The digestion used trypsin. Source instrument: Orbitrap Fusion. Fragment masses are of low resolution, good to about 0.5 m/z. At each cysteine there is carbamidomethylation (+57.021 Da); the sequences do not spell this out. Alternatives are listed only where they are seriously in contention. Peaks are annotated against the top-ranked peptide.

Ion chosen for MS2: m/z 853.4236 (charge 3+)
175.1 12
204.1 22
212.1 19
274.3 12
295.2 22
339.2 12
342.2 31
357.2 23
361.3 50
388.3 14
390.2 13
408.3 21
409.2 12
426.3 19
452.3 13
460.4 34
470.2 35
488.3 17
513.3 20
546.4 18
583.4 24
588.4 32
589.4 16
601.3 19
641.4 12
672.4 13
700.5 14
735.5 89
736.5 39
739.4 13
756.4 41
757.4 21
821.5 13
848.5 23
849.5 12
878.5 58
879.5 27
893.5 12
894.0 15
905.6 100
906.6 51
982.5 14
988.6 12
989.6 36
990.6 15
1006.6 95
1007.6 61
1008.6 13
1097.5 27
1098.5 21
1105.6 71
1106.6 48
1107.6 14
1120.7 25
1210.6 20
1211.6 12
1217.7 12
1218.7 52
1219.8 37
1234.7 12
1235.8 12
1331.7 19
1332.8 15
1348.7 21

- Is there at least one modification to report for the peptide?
  No modifications to list.

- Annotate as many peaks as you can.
  y1 175.1; b2 212.1; y2 274.3; b3-H2O 295.2; y3 361.3; b4-H2O 408.3; b4 426.3; y4 460.4; b5 513.3; y5 588.4; y5 M+1 589.4; b6 641.4; y6 735.5; y6 M+1 736.5; b7-NH3 739.4; b7 756.4; b7 M+1 757.4; y7 848.5; y7 M+1 849.5; y8 905.6; y8 M+1 906.6; b9 982.5; y9-H2O 988.6; y9-NH3 989.6; y9-NH3 M+1 990.6; y9 1006.6; y9 M+1 1007.6; b10 1097.5; b10 M+1 1098.5; y10 1120.7; b11 1210.6; b11 M+1 1211.6; y11-NH3 1217.7; y11 1234.7; y12-NH3 1331.7; y12-NH3 M+1 1332.8; y12 1348.7

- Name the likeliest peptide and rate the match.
  * NPTLSQDPEDINNNTGIFQVSVR 0.99

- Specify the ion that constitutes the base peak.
  The signal at m/z 905.6 corresponds to y8, namely the last 8 residues (GIFQVSVR), charge 1+.

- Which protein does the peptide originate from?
  Geranylgeranyl reductase (Nmar_1514, A9A4V6), residues 280 to 302.

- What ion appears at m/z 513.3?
  The m/z 513.3 peak is b5, meaning the first 5 residues (NPTLS), charge 1+.

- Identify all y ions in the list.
  y1, y2, y3, y4, y5, y6, y7, y8, y9, y10, y11 and y12.